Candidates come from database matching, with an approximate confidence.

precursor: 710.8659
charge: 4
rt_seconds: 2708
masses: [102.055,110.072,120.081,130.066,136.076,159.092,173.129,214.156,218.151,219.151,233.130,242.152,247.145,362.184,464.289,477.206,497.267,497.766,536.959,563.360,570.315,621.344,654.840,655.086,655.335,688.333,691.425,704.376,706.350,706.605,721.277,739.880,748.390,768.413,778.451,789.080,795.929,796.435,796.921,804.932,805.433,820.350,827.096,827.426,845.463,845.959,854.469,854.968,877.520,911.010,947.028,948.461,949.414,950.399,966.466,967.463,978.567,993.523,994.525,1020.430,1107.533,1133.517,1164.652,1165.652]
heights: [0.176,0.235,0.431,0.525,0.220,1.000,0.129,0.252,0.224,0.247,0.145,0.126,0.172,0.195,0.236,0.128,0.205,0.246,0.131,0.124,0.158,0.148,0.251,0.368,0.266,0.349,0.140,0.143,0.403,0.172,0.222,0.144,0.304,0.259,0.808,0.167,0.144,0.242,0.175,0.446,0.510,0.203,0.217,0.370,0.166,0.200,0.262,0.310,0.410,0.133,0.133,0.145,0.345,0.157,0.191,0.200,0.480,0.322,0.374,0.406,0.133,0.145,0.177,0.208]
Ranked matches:
1. (-17.03)-QIHDEDVEALVLEEVYRIPDRYR	fairly high, 90%
Calculated mass: 2839.4141 Da; Error: +7.2 ppm; Bond coverage: 8 of 22; Taxon: Nitratidesulfovibrio vulgaris; Precursor neutral mass: 2839.434 Da
Ions assigned: y11^2 748.390, y12^2 804.932, y12^3 536.959, y13^2 854.469, y14^2 911.010, y20^3 827.096, b3 362.184, b4 477.206, b6 721.277, b7 820.350, b9 1020.430, b10 1133.517, y11-NH3^2 739.880, y12-H2O^2 795.929, y13-H2O^2 845.463, y13-NH3^2 845.959, precursor-NH3^4 706.605, imm(E) 102.055, imm(H) 110.072, imm(Y) 136.076, y12-H2O^2 13C 796.435, y12^2 13C 805.433, y20^3 13C 827.426, y13^2 13C 854.968
Probable second peptide in the scan: QITFSEPYWTVSQVFVAK [z=3] - y2 218.151, b2 242.152, y4 464.289, y5 563.360, y7 778.451, y8 877.520, b8 966.466, y9 978.567, y10 1164.652

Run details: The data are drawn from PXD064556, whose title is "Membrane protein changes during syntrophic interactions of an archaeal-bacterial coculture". The study's record names Nitratidesulfovibrio vulgaris str. Hildenborough and Methanococcus maripaludis S2. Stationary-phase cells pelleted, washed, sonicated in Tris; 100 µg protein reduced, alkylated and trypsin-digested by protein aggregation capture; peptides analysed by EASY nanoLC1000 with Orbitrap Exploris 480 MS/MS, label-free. Conditions of this sample: material: whole cells; medium: CCMA medium, anaerobic, 37 °C; time: stationary phase. Digestion: trypsin. Fragmentation was carried out by HCD, with Orbitrap Exploris 480 as the instrument.